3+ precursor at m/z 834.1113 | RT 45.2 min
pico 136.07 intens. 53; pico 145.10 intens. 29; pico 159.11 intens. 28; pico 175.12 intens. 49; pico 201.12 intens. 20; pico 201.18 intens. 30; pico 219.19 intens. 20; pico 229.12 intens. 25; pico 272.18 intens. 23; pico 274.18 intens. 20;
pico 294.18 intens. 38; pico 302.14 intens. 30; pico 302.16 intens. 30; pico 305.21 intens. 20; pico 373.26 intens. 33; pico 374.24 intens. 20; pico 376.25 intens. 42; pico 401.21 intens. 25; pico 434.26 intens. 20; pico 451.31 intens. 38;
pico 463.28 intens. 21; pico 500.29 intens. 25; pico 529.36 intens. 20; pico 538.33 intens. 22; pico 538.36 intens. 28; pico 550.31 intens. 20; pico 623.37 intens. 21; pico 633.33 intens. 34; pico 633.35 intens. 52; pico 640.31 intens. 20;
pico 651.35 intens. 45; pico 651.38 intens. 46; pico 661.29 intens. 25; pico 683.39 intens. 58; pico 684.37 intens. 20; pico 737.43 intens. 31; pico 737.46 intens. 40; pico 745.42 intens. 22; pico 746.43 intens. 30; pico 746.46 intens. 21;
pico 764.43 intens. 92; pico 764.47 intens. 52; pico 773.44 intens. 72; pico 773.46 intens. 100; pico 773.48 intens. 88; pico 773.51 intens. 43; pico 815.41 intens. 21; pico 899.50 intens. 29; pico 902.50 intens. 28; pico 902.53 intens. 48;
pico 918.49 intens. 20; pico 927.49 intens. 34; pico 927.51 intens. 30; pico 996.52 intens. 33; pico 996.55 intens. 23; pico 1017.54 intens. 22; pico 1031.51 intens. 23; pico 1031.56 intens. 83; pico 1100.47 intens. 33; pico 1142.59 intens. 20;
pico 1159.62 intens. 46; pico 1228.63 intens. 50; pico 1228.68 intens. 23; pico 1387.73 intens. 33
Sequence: (itraq8)-ASSTLYSVDLQEEPFGVVVR (almost certain, 99%)
Molecular formula: C105[13C]7H178N27[15N]O36 | Intensity explained: 44% | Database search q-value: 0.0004 | Species: Felis catus | Order not shown by the fragments: S7-V8, P14-F15, G16-V17
Ions assigned:
- Y immonium, 136.07
- y1, 175.12
- y2, 274.18
- int(SVD), 302.14
- y3, 373.26
- b1, 376.25
- b2, 463.28
- int(PFGVV), 500.29
- y5, 529.36
- b3, 550.31
- a4, 623.37
- b4-H2O, 633.35
- b4, 651.35
- b5-H2O, 746.43
- b5, 764.43
- y7, 773.46
- y8, 902.50
- b6, 927.51
- b7-H2O, 996.52
- y9, 1031.56
- y10-NH3, 1142.59
- y10, 1159.62
- b9, 1228.63
- y12, 1387.73

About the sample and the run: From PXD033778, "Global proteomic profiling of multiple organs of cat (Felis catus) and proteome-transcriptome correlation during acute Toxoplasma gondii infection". Sample source (organism): Felis catus. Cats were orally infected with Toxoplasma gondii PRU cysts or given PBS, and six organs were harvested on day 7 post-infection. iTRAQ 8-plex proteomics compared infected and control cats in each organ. Proteolysis was carried out with trypsin. The measurements were made on TripleTOF 5600.